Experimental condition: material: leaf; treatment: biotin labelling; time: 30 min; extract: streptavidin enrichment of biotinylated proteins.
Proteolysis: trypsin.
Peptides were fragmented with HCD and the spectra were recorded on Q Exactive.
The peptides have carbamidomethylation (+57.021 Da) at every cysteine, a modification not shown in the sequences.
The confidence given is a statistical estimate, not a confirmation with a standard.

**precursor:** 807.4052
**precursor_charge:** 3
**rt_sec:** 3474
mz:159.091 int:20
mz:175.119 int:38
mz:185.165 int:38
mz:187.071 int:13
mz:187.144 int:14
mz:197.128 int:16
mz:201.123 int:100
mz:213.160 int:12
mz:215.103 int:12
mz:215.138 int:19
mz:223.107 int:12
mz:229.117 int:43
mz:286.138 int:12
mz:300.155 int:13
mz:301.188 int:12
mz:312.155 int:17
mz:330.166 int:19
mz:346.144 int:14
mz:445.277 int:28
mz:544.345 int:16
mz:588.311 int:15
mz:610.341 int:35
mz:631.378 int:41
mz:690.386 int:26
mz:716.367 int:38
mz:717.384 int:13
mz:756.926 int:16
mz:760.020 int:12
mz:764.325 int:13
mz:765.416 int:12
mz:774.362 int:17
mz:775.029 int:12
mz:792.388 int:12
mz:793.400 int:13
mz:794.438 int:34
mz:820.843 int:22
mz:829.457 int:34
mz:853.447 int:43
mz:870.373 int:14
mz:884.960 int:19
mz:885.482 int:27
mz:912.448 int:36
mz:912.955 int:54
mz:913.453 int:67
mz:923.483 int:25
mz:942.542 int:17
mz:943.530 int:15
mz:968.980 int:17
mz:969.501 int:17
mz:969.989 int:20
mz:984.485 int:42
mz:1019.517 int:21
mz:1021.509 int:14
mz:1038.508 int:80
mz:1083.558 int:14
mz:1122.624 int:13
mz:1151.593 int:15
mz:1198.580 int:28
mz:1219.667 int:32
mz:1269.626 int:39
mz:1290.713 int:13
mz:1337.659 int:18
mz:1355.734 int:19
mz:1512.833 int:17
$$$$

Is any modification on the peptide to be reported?
No, none to report.

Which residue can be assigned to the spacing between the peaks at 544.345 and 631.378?
For a gap of 87.033, the match is serine (S), with residue mass 87.032.

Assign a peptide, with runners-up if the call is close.
KGYEVLYMVDAIDEYSVGQLK
How sure: 99%
Could also be: none close

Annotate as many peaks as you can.
ion	m/z
VDA internal	286.138
DAI internal	300.155
MVD internal	346.144
y(4)	445.277
y(5)	544.345
y(6)	631.378
b(6)	690.386
y(7)	794.438
b(7)	853.447
y(16)-H2O++	913.453
y(8)	923.483
b(8)	984.485
y(9)	1038.508
b(9)	1083.558
y(10)	1151.593
b(10)	1198.580
b(11)	1269.626
y(12)	1337.659

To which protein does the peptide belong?
Heat shock cognate protein 80-like (LOC104215281, A0A1U7VN87, Nicotiana sylvestris), residues 485 to 505 (not unique: other genes encoding it, 4).

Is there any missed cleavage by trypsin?
1 skipped, after K1.

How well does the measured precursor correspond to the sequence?
The m/z should be 807.4066 in theory, so the error is -1.8 ppm.